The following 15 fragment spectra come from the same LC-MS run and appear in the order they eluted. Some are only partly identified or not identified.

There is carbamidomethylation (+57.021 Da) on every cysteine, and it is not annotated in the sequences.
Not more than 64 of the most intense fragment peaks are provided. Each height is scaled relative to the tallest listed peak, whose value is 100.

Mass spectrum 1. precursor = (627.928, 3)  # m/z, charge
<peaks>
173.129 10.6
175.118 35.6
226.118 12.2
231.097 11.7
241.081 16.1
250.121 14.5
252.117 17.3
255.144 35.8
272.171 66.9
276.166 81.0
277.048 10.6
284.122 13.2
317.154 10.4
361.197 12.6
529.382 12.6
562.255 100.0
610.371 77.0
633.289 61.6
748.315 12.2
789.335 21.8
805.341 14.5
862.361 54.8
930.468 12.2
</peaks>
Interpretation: EEENKSSSEGGDAGNDTR - 0.90
Interpreted peaks:
ion	m/z
y5	562.255
y2	276.166
y6	633.289
y9	862.361
y1	175.118
b2-18	241.081
y8	805.341
y7	748.315
a2	231.097
y6^2	317.154

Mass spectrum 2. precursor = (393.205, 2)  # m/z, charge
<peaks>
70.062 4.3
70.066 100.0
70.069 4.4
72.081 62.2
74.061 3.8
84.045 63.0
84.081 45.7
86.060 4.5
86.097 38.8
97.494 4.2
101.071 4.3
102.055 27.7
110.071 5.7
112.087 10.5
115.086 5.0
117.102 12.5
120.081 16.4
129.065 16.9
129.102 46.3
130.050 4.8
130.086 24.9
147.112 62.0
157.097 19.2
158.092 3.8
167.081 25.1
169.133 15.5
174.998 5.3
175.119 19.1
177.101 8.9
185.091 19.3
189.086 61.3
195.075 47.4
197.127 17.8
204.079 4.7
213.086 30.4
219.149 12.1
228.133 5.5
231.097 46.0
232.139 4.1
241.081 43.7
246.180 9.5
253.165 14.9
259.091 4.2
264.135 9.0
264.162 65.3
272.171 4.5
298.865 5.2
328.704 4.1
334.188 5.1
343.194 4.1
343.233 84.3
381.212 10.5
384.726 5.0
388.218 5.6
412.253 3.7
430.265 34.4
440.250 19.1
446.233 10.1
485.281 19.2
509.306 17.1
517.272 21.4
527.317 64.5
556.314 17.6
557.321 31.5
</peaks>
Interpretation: EEPSPVK - 0.99
Interpreted peaks:
ion	m/z
immonium P	70.066
y3	343.233
y5^2	264.162
y5	527.317
immonium E-18	84.045
immonium V	72.081
y1	147.112
y1-18	129.102
a2	231.097
immonium K-17	84.081
b2-18	241.081
y4	430.265
a1	102.055
internal-PS-18	167.081
y1-17	130.086
internal-PS	185.091
internal-PS-28	157.097
internal-PV	197.127
y5-18	509.306
internal-PV-28	169.133
internal-PSPV	381.212
y2	246.180
b2	259.091
y4-18	412.253

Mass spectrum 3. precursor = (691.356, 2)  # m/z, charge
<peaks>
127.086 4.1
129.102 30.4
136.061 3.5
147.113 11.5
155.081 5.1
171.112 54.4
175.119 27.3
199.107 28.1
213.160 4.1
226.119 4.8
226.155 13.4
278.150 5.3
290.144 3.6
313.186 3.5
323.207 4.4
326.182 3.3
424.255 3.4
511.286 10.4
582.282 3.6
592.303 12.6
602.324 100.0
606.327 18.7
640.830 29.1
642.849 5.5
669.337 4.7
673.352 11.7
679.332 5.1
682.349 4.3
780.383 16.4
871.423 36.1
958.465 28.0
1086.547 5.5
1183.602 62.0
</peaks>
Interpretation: TPPKSPGDPSKDR - 0.99
Interpreted peaks:
ion	m/z
y5	602.324
y11	1183.602
a2	171.112
y8	871.423
y12^2	640.830
b2	199.107
y9	958.465
y1	175.119
b8	780.383
internal-PK	226.155
y11^2	592.303
b5	511.286
y10	1086.547
b3-18	278.150
internal-PG	155.081
internal-PPK	323.207
precursor-18^2	682.349
internal-PG-28	127.086
y2	290.144
internal-PKSPGD	582.282
internal-PKS	313.186
b4	424.255

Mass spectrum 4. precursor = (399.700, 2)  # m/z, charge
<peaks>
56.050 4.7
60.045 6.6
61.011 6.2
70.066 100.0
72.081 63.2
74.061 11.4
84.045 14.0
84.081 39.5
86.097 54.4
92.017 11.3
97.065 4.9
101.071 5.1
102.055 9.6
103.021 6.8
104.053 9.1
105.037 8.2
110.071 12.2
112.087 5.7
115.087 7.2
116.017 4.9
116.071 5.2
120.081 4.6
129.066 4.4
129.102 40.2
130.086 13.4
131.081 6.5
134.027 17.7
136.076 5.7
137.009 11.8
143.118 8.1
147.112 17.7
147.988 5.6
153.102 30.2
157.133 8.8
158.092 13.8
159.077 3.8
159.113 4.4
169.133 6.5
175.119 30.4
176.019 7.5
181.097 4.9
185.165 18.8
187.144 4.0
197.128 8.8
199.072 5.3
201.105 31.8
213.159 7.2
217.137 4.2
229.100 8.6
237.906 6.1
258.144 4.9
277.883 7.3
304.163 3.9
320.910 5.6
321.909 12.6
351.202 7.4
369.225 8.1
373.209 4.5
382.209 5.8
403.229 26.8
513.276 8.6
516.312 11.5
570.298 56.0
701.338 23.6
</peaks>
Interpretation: MPGGPSPR - 0.85
Interpreted peaks:
ion	m/z
immonium P	70.066
y6	570.298
a2	201.105
y1	175.119
y1-17	158.092
immonium M	104.053
b2	229.100
y5	513.276
immonium S	60.045
immonium R-17	112.087

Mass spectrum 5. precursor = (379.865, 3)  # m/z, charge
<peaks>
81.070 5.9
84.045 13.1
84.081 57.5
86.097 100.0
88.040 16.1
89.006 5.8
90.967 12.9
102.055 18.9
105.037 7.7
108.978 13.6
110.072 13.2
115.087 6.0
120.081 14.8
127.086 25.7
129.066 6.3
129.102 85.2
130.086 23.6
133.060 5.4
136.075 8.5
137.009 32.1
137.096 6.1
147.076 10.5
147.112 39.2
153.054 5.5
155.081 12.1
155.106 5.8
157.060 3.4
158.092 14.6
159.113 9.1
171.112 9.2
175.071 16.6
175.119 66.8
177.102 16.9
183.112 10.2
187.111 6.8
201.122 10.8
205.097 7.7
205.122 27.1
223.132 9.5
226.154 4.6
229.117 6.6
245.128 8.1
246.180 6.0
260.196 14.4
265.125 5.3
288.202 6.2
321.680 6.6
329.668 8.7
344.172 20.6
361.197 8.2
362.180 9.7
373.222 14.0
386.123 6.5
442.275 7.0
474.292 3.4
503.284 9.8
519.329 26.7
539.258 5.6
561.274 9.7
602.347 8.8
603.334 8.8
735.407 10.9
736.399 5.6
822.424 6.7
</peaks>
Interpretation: LDSSSEPFKK - 0.99
Interpreted peaks:
ion	m/z
immonium L/I	86.097
y1-18	129.102
immonium K-17	84.081
y1	147.112
y4	519.329
y1-17	130.086
immonium E	102.055
immonium D	88.040
immonium F	120.081
internal-PFK	373.222
immonium E-18	84.045
y6	735.407
a2	201.122
y7	822.424
b2	229.117

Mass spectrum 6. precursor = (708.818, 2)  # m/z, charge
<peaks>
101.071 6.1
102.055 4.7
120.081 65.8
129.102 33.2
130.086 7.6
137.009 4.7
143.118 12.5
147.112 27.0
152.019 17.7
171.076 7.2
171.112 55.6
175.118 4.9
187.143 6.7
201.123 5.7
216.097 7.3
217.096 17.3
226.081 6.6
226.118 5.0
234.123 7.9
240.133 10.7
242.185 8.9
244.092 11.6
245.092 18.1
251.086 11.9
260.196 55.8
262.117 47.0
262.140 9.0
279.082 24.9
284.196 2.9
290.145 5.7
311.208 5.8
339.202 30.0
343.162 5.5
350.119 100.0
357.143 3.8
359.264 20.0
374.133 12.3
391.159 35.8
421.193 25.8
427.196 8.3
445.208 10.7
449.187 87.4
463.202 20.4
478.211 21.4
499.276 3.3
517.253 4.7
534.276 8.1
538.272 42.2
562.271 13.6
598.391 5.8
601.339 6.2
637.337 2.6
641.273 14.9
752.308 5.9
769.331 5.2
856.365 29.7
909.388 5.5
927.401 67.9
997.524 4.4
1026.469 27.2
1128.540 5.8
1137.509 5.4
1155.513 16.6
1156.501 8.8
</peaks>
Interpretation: FNEVASQYSEDK - 0.99
Interpreted peaks:
ion	m/z
y8	927.401
immonium F	120.081
b2	262.117
b3	391.159
y1-18	129.102
y7	856.365
y9	1026.469
y1	147.112
y4	478.211
b2-17	245.092
y10	1155.513
y5	641.273
b3-17	374.133
y2	262.140
a2	234.123
y1-17	130.086
immonium Q	101.071
y6-17	752.308
internal-NEV	343.162
y8-18	909.388
y10-18	1137.509
y6	769.331
immonium E	102.055

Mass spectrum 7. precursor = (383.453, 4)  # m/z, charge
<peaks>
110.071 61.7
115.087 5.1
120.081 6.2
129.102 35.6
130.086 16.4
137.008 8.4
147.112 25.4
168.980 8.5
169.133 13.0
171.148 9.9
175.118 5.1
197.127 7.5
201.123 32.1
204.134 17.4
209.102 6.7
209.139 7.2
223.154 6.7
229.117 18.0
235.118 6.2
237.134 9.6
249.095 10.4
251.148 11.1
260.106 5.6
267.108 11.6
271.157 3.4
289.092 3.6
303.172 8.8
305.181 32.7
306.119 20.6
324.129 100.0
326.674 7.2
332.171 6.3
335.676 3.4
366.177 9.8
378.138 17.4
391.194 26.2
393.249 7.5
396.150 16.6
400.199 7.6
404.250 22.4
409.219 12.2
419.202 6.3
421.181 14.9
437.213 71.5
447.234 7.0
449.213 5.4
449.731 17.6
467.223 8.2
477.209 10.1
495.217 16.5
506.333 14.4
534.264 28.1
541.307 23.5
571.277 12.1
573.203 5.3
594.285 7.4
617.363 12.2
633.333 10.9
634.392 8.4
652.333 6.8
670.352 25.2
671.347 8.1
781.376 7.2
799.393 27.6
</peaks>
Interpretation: DAHIPVVEEHVTGK - 0.99
Interpreted peaks:
ion	m/z
b3	324.129
b4	437.213
immonium H	110.071
y1-18	129.102
y3	305.181
internal-VT	201.123
b5	534.264
y7	799.393
y7-18^2	391.194
y1	147.112
y6	670.352
y5	541.307
y4	404.250
b3-18	306.119
internal-VE	229.117
y8^2	449.731
internal-EEH-18	378.138
y2	204.134
internal-EEH	396.150
internal-VEEH	495.217
y1-17	130.086
internal-PV-28	169.133
a4	409.219
internal-EH	267.108
internal-HI	251.148
b6	633.333
internal-EHV	366.177
internal-HV	237.134
internal-EHVT	467.223
y7^2	400.199
internal-PV	197.127
y6-18^2	326.674
internal-HV-28	209.139
y7-18	781.376
y6-18	652.333
internal-AH	209.102
internal-HI-28	223.154
b4-18	419.202
y6^2	335.676
y5^2	271.157

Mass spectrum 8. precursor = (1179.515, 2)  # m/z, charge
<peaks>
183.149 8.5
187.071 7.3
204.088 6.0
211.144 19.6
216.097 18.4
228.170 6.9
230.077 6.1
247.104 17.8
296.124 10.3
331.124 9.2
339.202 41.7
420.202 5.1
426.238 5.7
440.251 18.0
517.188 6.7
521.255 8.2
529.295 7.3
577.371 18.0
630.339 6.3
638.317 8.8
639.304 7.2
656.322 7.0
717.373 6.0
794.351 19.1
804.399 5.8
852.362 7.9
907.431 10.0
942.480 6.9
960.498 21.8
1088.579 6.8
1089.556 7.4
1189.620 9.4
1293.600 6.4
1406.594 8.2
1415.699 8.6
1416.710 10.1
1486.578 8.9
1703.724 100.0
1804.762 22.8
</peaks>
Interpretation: KVSDVTSSGVQSFDEEEGETNN - 0.90
Interpreted peaks:
ion	m/z
b10	960.498
b2-17	211.144
y2	247.104
y3-17	331.124
b5	529.295
b10-18	942.480
b2	228.170
b11	1088.579
y5-17	517.188
b6	630.339
y2-17	230.077
b7	717.373
b8	804.399

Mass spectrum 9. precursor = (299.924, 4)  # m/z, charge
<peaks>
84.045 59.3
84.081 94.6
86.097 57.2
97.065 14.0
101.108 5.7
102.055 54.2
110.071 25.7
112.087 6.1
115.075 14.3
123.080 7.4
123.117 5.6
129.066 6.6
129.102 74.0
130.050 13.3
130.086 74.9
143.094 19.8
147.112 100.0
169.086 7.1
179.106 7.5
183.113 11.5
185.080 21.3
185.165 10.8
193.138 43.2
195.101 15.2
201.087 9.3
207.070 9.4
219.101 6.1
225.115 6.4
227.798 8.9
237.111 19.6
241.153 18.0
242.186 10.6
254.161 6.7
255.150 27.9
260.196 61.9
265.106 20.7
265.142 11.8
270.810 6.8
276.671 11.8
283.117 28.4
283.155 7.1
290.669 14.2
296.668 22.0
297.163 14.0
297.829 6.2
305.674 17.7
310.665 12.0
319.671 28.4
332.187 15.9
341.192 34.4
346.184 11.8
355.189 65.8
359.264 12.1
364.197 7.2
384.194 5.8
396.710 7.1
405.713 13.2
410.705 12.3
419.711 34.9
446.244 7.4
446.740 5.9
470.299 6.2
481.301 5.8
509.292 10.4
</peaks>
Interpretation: RKSHEAEVLK - 0.99
Interpreted peaks:
ion	m/z
y1	147.112
immonium K-17	84.081
y1-17	130.086
y1-18	129.102
b6^2	355.189
y2	260.196
immonium E-18	84.045
immonium L/I	86.097
immonium E	102.055
b7^2	419.711
b5^2	319.671
b4^2	255.150
immonium H	110.071
b7-18^2	410.705
y3	359.264
b5-18^2	310.665
b6-18^2	346.184
y2-18	242.186
b4	509.292
y4-18	470.299
immonium R-17	112.087
a4	481.301
immonium K	101.108

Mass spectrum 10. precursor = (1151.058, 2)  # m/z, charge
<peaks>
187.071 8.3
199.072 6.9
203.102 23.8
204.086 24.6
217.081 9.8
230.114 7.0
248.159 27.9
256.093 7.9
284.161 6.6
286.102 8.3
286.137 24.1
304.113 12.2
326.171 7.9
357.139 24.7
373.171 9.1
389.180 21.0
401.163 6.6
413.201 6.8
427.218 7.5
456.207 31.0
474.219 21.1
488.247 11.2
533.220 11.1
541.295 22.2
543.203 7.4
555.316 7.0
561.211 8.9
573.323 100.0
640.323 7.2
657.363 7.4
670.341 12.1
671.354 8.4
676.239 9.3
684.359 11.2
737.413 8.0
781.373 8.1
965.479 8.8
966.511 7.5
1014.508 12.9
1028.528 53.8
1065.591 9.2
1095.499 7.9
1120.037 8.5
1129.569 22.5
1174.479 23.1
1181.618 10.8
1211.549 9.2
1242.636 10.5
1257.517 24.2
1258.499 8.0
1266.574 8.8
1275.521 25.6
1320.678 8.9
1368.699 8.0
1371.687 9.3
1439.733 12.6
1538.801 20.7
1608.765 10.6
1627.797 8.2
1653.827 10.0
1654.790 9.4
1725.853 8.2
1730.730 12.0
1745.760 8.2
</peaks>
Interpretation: VGESTPVSEKPVSAAVDASASESP - 0.90
Interpreted peaks:
ion	m/z
b5-18	456.207
b3	286.137
y2	203.102
internal-PVSEK	541.295
b5	474.219
b16	1538.801
b10	1014.508
b15	1439.733
internal-SES	304.113
b7	670.341
b17	1653.827
b4	373.171
internal-SES-18	286.102
b14	1368.699
b13-18^2	640.323
internal-SAA	230.114
internal-PVSE	413.201
y4-18	401.163
internal-PVS	284.161

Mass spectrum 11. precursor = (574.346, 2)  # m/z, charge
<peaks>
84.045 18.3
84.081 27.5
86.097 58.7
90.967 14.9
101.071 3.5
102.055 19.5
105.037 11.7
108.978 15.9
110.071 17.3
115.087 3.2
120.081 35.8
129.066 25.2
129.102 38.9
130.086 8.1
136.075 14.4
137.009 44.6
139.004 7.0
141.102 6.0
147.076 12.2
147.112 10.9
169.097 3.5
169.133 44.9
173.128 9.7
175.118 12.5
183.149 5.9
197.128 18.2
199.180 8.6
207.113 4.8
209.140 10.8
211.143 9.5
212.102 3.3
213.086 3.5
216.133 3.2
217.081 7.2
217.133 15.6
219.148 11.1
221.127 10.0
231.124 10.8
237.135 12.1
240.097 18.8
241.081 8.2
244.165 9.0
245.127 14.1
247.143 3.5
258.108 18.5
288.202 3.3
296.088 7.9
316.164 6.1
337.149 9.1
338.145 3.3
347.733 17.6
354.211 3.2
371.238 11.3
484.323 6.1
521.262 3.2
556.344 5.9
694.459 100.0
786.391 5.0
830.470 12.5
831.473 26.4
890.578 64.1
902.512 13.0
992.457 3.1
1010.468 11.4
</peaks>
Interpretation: EQPVPLLPVR - 0.99
Interpreted peaks:
ion	m/z
y6	694.459
y8	890.578
immonium L/I	86.097
a1	102.055
b2-18	240.097
b2	258.108
immonium E-18	84.045
y6^2	347.733
y1	175.118
y3	371.238
b3-18	337.149
b2-17	241.081
y4	484.323
immonium Q	101.071
y3-17	354.211

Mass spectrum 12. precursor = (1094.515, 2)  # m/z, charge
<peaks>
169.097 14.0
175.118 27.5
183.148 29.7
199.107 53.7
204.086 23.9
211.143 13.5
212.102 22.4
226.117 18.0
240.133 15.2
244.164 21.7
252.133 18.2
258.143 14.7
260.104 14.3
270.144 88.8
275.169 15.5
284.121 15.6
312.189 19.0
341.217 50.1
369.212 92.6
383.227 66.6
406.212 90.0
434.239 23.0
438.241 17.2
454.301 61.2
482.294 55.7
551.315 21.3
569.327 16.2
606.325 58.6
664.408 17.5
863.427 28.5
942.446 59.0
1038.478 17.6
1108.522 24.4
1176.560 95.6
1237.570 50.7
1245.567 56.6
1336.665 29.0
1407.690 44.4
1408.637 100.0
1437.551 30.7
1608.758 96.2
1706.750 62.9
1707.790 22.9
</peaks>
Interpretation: LPTAVSLYS[Phospho]PTDEQSIMQK - 0.99
Interpreted peaks:
ion	m/z
y12-98	1408.637
y14-98	1608.758
y10	1176.560
internal-PTAV	369.212
y3	406.212
internal-PTA	270.144
b4	383.227
y14	1706.750
a5	454.301
y5	606.325
y11-98	1245.567
b5	482.294
internal-PT	199.107
a2	183.148
y7	863.427
b6-18	551.315
b3	312.189
internal-PTA-18	252.133
b7-18	664.408
b6	569.327
y2	275.169
y2-17	258.143
internal-MQ	260.104
b2	211.143

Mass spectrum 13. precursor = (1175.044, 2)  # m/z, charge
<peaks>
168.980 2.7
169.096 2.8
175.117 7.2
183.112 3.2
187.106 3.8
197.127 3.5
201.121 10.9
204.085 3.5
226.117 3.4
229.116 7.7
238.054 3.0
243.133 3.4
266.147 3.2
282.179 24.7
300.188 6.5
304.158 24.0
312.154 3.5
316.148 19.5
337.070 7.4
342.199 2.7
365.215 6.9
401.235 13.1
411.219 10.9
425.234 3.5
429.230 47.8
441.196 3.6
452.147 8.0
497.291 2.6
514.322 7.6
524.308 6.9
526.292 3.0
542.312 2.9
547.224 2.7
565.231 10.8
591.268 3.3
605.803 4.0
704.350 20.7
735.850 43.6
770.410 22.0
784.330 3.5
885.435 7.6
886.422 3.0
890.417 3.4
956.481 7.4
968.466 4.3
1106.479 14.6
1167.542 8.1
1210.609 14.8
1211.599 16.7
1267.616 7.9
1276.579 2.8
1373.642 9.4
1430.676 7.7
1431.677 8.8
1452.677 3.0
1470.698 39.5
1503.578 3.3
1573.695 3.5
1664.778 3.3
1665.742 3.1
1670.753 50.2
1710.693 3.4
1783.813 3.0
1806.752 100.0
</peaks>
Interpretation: LS[Phospho]VEIPCPPAVSEADLATDER - 0.65; LSVEIPCPPAVS[Phospho]EADLATDER - 0.25
Interpreted peaks (best match):
ion	m/z
y14^2	735.850
y14	1470.698
b3-98	282.179
y2	304.158
y6	704.350
internal-VSE	316.148
y10	1106.479
b4-98	411.219
y13	1373.642
y1	175.117
internal-PPAV	365.215
b5-98	524.308
y8	890.417
y5	591.268
b2-98	183.112
internal-PPA	266.147
y14-18	1452.677
y12	1276.579
internal-VEI	342.199

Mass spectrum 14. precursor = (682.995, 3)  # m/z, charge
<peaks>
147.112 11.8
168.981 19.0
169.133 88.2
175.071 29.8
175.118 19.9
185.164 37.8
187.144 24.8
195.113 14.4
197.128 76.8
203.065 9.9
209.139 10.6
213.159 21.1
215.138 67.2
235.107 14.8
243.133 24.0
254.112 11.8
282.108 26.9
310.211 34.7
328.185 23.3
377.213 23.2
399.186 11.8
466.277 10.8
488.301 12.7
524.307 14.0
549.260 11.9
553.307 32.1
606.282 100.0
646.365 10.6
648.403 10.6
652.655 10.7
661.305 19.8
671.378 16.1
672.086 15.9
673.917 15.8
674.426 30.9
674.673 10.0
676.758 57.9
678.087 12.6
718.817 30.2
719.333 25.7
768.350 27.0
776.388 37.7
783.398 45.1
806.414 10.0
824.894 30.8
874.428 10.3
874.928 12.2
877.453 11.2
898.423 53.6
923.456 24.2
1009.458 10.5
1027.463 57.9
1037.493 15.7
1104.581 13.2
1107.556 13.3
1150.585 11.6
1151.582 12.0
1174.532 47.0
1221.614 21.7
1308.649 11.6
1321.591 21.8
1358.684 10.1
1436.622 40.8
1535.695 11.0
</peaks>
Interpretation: DSPVLVDFFEDTESYRK - 0.99
Interpreted peaks:
ion	m/z
y8	1027.463
y7	898.423
y9	1174.532
y6	783.398
y11	1436.622
internal-PVL	310.211
y4	553.307
y13^2	824.894
y11^2	718.817
a2	175.071
y12^2	768.350
b3-18	282.108
internal-LVD	328.185
y10	1321.591
y10^2	661.305
internal-PVLVDF	671.378
internal-PVLVD	524.307
y14^2 M+1	874.928
y1	147.112
b4	399.186
y12	1535.695
y3	466.277
y8-18	1009.458
y14^2	874.428
b2	203.065
Probably co-isolated: ELFSPLHALNFGIGGDTTR (3+), giving y1 175.118, b2 243.133, y3 377.213, y5 549.260, y6 606.282, y8 776.388, y9 923.456, y10 1037.493, y11 1150.585, y12 1221.614, y13 1358.684

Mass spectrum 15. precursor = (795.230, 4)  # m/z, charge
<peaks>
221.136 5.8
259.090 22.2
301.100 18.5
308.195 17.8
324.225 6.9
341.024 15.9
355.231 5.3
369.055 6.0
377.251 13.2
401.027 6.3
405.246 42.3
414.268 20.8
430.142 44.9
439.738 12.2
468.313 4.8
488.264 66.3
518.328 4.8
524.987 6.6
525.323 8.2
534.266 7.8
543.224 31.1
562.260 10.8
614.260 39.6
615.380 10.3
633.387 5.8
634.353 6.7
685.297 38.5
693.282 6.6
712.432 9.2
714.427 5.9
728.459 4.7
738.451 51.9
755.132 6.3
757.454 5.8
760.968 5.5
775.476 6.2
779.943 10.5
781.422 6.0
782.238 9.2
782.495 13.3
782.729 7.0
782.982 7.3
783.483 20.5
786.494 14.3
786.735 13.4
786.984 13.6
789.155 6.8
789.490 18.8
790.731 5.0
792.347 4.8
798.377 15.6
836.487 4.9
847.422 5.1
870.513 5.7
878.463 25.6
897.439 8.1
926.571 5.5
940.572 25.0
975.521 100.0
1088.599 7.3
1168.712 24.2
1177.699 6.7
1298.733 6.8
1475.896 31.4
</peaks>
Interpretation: AVKPQLAPLHLPPIPPPLPLLPPFGYPGLK - 0.90
Interpreted peaks:
ion	m/z
y9	975.521
y9^2	488.264
b14^2	738.451
internal-PPIP	405.246
b14	1475.896
y8	878.463
b18^2	940.572
b11	1168.712
y4	414.268
internal-LPP	308.195
b15^2	786.984
y8^2	439.738
internal-PPFGY	562.260
internal-PIPPPL	615.380
b15^3 M+1	525.323
y10	1088.599
internal-LPL	324.225
y12	1298.733
y6	634.353
b15^3	524.987
y7	781.422
b12^2	633.387
internal-PPLPL	518.328

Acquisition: The study's record names Macaca mulatta and Rattus norvegicus. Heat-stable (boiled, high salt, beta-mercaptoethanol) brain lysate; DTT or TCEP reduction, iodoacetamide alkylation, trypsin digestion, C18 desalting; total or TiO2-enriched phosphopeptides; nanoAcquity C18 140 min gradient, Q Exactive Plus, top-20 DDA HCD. The sample: material: dorsolateral prefrontal cortex; time: 15.5 years of age; age group: young; extract: heat-stable fraction, total lysate (unenriched). Protein digestion was performed with trypsin.